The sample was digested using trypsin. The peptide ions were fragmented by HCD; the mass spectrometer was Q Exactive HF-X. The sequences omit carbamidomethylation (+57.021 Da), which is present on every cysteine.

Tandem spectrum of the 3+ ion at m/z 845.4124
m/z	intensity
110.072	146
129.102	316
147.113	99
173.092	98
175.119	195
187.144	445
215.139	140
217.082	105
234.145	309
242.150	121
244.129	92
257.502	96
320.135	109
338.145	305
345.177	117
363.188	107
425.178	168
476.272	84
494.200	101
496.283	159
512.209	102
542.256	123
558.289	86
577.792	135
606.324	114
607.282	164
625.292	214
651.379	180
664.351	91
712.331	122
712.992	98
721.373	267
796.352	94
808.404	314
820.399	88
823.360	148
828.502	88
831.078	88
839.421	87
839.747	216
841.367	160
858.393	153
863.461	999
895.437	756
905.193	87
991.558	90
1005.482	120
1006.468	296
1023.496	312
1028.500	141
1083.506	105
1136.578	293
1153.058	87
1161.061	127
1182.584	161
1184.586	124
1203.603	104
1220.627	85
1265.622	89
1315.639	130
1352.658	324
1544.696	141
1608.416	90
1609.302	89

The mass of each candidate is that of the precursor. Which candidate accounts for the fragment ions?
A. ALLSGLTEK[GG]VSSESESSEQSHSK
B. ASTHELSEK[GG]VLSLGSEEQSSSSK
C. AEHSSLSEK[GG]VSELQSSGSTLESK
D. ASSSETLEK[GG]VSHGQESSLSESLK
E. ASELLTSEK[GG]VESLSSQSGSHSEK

C; AEHSSLSEK[GG]VSELQSSGSTLESK.

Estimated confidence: near certain, 99%
Assignments:
895.437	y9
187.144	TL-CO internal
1352.658	y13
129.102	y1-H2O
808.404	y8
1023.496	y10
234.145	y2
338.145	b3
1006.468	y10-NH3
1136.578	y11
721.373	y7
625.292	b6
425.178	b4
607.282	b6-H2O
1182.584	b10
841.367	b8
823.360	b8-H2O
110.072	imm. H
215.139	TL internal
542.256	b9++
712.331	b7
242.150	LQ internal
1005.482	y10-H2O
345.177	y3-H2O
320.135	b3-H2O
363.188	y3
217.082	SE internal
1083.506	b9
512.209	b5
494.200	b5-H2O
147.113	y1
173.092	a2
664.351	y6
1265.622	y12
820.399	b14++
558.289	SEK[GG]V internal
476.272	y4